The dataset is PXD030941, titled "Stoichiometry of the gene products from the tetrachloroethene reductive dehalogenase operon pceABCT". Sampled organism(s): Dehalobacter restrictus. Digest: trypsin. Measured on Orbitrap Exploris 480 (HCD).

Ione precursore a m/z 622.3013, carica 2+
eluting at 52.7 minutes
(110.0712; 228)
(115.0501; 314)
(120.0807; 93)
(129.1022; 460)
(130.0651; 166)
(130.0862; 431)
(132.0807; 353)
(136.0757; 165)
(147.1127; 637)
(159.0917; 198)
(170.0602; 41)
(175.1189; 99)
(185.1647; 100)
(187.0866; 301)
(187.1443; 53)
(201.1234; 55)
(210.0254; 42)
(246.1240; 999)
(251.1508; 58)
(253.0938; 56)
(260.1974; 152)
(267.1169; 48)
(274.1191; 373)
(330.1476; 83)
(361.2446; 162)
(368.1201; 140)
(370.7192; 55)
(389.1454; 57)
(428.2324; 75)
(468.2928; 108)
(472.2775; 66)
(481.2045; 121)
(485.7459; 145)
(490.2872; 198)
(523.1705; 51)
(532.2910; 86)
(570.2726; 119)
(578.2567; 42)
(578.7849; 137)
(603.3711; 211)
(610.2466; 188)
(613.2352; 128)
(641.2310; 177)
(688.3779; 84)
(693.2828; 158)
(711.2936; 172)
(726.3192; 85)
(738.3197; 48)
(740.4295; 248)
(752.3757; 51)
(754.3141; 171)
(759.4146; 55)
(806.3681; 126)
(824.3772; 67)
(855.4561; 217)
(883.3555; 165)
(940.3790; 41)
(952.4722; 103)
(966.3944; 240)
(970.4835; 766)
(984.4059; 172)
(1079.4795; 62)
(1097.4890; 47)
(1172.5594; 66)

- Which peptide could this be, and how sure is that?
  SWDDHLETLK
Probability: 99%

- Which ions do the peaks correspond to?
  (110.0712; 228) imm. H
(115.0501; 314) ?
(120.0807; 93) ?
(129.1022; 460) y1-H2O
(130.0651; 166) ?
(130.0862; 431) y1-NH3
(132.0807; 353) ?
(136.0757; 165) ?
(147.1127; 637) y1
(159.0917; 198) imm. W
(170.0602; 41) ?
(175.1189; 99) ?
(185.1647; 100) ?
(187.0866; 301) ?
(187.1443; 53) ?
(201.1234; 55) ?
(210.0254; 42) ?
(246.1240; 999) a2
(251.1508; 58) internal-HL
(253.0938; 56) internal-DH
(260.1974; 152) y2
(267.1169; 48) ?
(274.1191; 373) b2
(330.1476; 83) ?
(361.2446; 162) y3
(368.1201; 140) internal-DDH
(370.7192; 55) y6²⁺
(389.1454; 57) b3
(428.2324; 75) y7²⁺
(468.2928; 108) ?
(472.2775; 66) y4-H2O
(481.2045; 121) internal-DDHL
(485.7459; 145) y8²⁺
(490.2872; 198) y4
(523.1705; 51) ?
(532.2910; 86) ?
(570.2726; 119) y9-NH3²⁺
(578.2567; 42) ?
(578.7849; 137) y9²⁺
(603.3711; 211) y5
(610.2466; 188) ?
(613.2352; 128) a5
(641.2310; 177) b5
(688.3779; 84) ?
(693.2828; 158) ?
(711.2936; 172) ?
(726.3192; 85) a6
(738.3197; 48) ?
(740.4295; 248) y6
(752.3757; 51) ?
(754.3141; 171) b6
(759.4146; 55) ?
(806.3681; 126) ?
(824.3772; 67) ?
(855.4561; 217) y7
(883.3555; 165) b7
(940.3790; 41) ?
(952.4722; 103) y8-H2O
(966.3944; 240) b8-H2O
(970.4835; 766) y8
(984.4059; 172) b8
(1079.4795; 62) b9-H2O
(1097.4890; 47) b9
(1172.5594; 66) ?

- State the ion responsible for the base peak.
  m/z 246.1240 = a2; the first 2 residues (SW), charge 1+, minus CO.

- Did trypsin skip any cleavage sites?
  No, none.

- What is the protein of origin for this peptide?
  Stp1/IreP family PP2C-type Ser/Thr phosphatase (GQ588_05450, A0A857DI14), residues 210 to 219.